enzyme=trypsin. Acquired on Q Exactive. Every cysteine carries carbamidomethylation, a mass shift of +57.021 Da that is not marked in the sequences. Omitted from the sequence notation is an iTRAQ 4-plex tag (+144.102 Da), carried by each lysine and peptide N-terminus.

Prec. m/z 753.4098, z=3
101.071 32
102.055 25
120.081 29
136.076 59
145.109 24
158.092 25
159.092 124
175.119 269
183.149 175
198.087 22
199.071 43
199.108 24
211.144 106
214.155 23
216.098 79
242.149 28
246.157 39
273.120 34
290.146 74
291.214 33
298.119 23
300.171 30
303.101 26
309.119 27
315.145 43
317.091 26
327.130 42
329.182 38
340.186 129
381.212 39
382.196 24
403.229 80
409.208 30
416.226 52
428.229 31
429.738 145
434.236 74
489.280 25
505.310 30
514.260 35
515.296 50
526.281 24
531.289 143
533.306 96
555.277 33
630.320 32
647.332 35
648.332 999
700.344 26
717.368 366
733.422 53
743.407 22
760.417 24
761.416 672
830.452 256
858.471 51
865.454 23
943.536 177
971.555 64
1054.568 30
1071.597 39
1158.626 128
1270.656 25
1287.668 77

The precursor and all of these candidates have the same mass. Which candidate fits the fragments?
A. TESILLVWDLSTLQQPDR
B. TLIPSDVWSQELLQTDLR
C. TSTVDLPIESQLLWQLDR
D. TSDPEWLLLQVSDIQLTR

Option C: TSTVDLPIESQLLWQLDR.

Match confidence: 99%
Ions assigned: 101.071 [imm. Q], 102.055 [imm. E], 145.109 [intact tag], 158.092 [y1-NH3+], 159.092 [imm. W], 175.119 [y1+], 183.149 [int. LP-CO], 198.087 [int. SQ-H2O], 211.144 [int. LP], 214.155 [int. QL-CO], 216.098 [int. SQ], 242.149 [int. QL], 246.157 [b1+], 273.120 [y2-NH3+], 290.146 [y2+], 300.171 [int. LW], 315.145 [int. WQ], 329.182 [int. SQL], 340.186 [int. PIE], 403.229 [y3+], 416.226 [b3-H2O+], 428.229 [int. LWQ], 434.236 [b3+], 505.310 [a4+], 514.260 [y4-NH3+], 515.296 [b4-H2O+], 531.289 [y4+], 533.306 [b4+], 555.277 [int. PIESQ], 630.320 [b5-H2O+], 648.332 [b5+], 700.344 [y5-NH3+], 717.368 [y5+], 733.422 [a6+], 743.407 [b6-H2O+], 761.416 [b6+], 830.452 [y6+], 858.471 [b7+], 943.536 [y7+], 971.555 [b8+], 1054.568 [y8-NH3+], 1071.597 [y8+], 1158.626 [y9+], 1287.668 [y10+]